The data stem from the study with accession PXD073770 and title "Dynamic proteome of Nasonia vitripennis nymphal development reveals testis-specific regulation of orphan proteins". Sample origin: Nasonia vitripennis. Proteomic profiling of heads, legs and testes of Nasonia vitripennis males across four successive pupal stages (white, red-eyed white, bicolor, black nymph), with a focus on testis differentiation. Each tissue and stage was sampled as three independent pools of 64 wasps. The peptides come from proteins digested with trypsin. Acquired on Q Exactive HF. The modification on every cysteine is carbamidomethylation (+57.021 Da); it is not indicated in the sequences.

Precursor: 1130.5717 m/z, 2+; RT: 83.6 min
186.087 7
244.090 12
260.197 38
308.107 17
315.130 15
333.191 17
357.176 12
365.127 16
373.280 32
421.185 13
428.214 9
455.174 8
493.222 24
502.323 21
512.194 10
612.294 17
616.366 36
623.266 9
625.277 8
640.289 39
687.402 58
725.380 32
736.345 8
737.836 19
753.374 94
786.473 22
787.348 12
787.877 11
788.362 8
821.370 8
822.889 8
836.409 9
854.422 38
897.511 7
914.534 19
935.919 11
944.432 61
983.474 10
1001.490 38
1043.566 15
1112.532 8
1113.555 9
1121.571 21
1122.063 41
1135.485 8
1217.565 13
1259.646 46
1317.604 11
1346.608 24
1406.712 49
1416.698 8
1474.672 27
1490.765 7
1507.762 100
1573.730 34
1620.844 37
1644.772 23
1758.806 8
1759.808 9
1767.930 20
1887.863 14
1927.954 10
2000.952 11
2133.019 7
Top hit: KGFCFITFESEQVANELLK
Confidence: firm
Modified residues: only the fixed ones
Molecular formula: C103H158N24O31S
Precursor mass error: +1.9 ppm
Matched intensity: 92%
Cleavages seen: 14 of 18
Source protein: RRM domain-containing protein (100120768, A0A7M7LRB5)
Position in protein: 177-195
Taxon: Nasonia vitripennis
Observed mass: 2259.129 Da
Order taken from the database: K1-F3, E9-S10, L18-K19
Fragment matches: int AN = 186.087, int NE = 244.090, y2 = 260.197, int FC = 308.107, int ANE = 315.130, b3 = 333.191, int EQV = 357.176, int GFC = 365.127, y3 = 373.280, int EQVA = 428.214, int FCF = 455.174, b4 = 493.222, y4 = 502.323, int GFCF = 512.194, a5 = 612.294, y5 = 616.366, b5-NH3 = 623.266, b5 = 640.289, y6 = 687.402, a6 = 725.380, b6-NH3 = 736.345, b12^2 = 737.836, b6 = 753.374, y7 = 786.473, b14^2 = 822.889, b7-H2O = 836.409, b7 = 854.422, y8-NH3 = 897.511, y8 = 914.534, b16-NH3^2 = 935.919, b16^2 = 944.432, b8-H2O = 983.474, b8 = 1001.490, y9 = 1043.566, b9-H2O = 1112.532, p-H2O^2 = 1121.571, p-NH3^2 = 1122.063, b10 = 1217.565, y11 = 1259.646, b11 = 1346.608, y12 = 1406.712, b12 = 1474.672, y13 = 1507.762, b13 = 1573.730, y14 = 1620.844, b14 = 1644.772, b15 = 1758.806, b15 M+1 = 1759.808, y15 = 1767.930, b16 = 1887.863, y16 = 1927.954, b17 = 2000.952